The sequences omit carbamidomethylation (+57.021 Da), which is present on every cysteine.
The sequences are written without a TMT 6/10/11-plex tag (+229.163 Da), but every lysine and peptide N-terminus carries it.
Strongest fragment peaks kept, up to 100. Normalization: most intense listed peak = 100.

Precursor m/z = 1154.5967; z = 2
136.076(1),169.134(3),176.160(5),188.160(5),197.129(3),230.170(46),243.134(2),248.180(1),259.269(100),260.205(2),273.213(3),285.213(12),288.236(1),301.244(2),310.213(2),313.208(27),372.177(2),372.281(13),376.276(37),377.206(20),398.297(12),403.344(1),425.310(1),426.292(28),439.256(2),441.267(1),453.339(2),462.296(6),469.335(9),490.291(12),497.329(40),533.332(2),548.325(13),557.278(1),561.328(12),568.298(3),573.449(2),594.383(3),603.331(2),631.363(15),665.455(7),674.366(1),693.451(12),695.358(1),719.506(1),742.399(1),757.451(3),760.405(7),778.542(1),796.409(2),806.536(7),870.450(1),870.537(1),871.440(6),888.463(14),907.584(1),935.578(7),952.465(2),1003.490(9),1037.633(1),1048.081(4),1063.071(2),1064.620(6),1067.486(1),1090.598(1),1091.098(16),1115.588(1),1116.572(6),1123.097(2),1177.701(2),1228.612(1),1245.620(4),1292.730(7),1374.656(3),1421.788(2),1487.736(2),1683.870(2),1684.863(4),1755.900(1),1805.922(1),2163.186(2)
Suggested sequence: M(+15.99)IAPVLEELDQEM(+15.99)GDK (prob. 99%)
Mods: oxidation on M1 and oxidation on M13; Matched intensity: 54%; Bonds covered: 10 of 15; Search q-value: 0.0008; Protein match: Thioredoxin (trxA, P14949); Position in protein: 34-49; Neutral mass: 2307.179 Da
Peak identities:
mz,ion
376.276,y1+
548.325,y3+
695.358,y4+
952.465,y6+
1067.486,y7+
377.206,b1+
490.291,b2+
561.328,b3+
757.451,b5+
870.537,b6+
631.363,y4-CH4SO+
760.405,y5-CH4SO+
888.463,y6-CH4SO+
1003.490,y7-CH4SO+
1116.572,y8-CH4SO+
1245.620,y9-CH4SO+
1374.656,y10-CH4SO+
1487.736,y11-CH4SO+
1683.870,y13-CH4SO+
426.292,b2-CH4SO+
497.329,b3-CH4SO+
594.383,b4-CH4SO+
693.451,b5-CH4SO+
806.536,b6-CH4SO+
935.578,b7-CH4SO+
1064.620,b8-CH4SO+
1177.701,b9-CH4SO+
1292.730,b10-CH4SO+
462.296,a2+
533.332,a3+
230.170,tag ion

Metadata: The material is from Bacillus subtilis PY79. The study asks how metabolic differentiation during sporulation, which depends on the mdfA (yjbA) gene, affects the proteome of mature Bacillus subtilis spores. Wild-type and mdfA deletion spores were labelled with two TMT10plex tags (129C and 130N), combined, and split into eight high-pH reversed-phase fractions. Digested with trypsin. Instrument for these spectra: Orbitrap Fusion.